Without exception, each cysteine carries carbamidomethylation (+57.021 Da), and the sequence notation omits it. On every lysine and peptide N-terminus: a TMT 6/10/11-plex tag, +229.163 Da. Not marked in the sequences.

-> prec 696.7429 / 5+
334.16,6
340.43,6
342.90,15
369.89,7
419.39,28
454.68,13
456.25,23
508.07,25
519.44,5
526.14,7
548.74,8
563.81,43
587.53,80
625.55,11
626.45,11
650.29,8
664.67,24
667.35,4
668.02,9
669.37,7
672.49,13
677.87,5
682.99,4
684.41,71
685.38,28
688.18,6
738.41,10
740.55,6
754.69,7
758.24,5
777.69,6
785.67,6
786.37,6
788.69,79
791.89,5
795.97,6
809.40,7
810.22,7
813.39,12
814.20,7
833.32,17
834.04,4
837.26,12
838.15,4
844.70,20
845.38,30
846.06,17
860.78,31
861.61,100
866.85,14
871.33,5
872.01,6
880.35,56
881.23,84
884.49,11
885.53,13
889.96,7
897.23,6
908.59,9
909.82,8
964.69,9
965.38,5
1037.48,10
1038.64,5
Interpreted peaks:
587.53 → y_5
788.69 → b_12^2
684.41 → y_6
880.35 → b_14^2 or b_15-H3PO4^2
860.78 → y_17^2
685.38 → y_6 M+1
508.07 → b_7^2
456.25 → y_4
342.90 → y_6^2
813.39 → y_7
626.45 → b_10-H3PO4^2
884.49 → y_8
1037.48 → y_10-NH3
964.69 → b_16^2
814.20 → y_7 M+1
795.97 → b_13-H3PO4^2
1038.64 → y_10-NH3 M+1
667.35 → y_6-NH3
Possible sequences:
#1 LGAEEERPGT(+79.97)PELAPAPMQAAAVAEPMPSPR [highly likely]
Modifications: phosphorylation on T10 | Monoisotopic mass: 3478.6829 Da | Precursor mass error: -1.4 ppm | Share of listed intensity explained: 43% | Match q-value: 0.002 | Protein match: SH3 and multiple ankyrin repeat domains protein 3 (Shank3, Q4ACU6) | Taxon: Mus musculus | Neutral mass: 3478.678 Da

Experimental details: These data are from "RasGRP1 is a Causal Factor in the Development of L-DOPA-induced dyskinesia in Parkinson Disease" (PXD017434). Origin (species): Mus musculus. Sample conditions: material: striatum; treatment: L-DOPA; extract: phosphopeptide enrichment (Fe-NTA). Digested with trypsin. Mass spectrometer: Orbitrap Fusion. Fragmentation method: CID. Fragment m/z values are accurate only to about 0.5.